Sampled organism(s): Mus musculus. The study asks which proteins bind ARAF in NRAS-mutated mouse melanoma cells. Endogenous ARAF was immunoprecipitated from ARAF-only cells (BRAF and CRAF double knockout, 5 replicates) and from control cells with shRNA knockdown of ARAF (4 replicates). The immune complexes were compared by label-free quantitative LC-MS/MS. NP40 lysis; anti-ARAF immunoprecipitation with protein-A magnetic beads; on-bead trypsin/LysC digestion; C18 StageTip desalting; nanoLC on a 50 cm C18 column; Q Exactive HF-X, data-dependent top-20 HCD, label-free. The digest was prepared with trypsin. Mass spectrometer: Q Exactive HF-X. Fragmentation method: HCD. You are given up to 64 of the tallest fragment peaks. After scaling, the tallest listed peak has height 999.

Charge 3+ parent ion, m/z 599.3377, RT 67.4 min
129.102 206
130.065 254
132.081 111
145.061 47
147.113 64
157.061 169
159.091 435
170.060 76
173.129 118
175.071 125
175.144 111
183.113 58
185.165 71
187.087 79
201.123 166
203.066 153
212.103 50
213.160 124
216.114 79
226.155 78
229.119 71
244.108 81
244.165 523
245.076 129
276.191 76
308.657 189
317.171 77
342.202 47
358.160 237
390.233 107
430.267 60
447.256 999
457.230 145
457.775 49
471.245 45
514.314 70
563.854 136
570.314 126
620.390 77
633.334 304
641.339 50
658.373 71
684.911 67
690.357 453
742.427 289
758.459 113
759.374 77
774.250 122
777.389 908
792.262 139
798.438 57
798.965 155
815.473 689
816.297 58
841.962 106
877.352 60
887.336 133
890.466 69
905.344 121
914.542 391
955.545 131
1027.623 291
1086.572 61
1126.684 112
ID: LSGPNLKMPSLEVSVPK [fairly confident]
PTMs: none
Matched intensity: 15%
Bond coverage: 7 of 16
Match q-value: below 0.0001
Species: Mus musculus
Observed mass: 1794.991 Da
Order not fixed by the main ion series: G3-M8, P9-L11, E12-V13, S14-V15
Fragment annotation: 147.11 y1, 244.17 y2, 430.27 y4, 658.37 y6, 955.55 y9, 798.44 y15²⁺, 841.96 y16²⁺, 201.12 b2, 129.10 y1-H2O, 226.16 y2-H2O, 183.11 b2-H2O, 173.13 a2